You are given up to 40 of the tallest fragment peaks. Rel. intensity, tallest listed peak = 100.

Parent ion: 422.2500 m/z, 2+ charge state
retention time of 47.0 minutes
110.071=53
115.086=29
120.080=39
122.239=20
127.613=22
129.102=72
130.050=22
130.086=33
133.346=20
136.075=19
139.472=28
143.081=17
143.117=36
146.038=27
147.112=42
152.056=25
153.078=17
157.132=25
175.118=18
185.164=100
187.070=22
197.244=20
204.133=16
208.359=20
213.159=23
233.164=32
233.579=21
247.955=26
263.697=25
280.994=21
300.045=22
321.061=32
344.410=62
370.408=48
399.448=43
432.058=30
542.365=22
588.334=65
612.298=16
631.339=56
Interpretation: VLDAAVAGK, good, 90%
Molecular formula: C37H66N10O12
Monoisotopic mass: 842.4862 Da
Explained intensity: 27%
Bond coverage: 3 of 8
Protein: Elongation factor Ts (tsf, P0A6P3)
Precursor neutral mass: 842.485 Da
Order not shown by the fragments: V1-L2, D3-A7
Explained peaks:
* 147.112 = y1
* 204.133 = y2
* 631.339 = y7
* 213.159 = b2
* 129.102 = y1-H2O
* 130.086 = y1-NH3
* 185.164 = a2

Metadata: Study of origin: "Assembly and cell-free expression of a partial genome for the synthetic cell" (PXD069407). Digestion protease: trypsin. Data acquired on Q Exactive.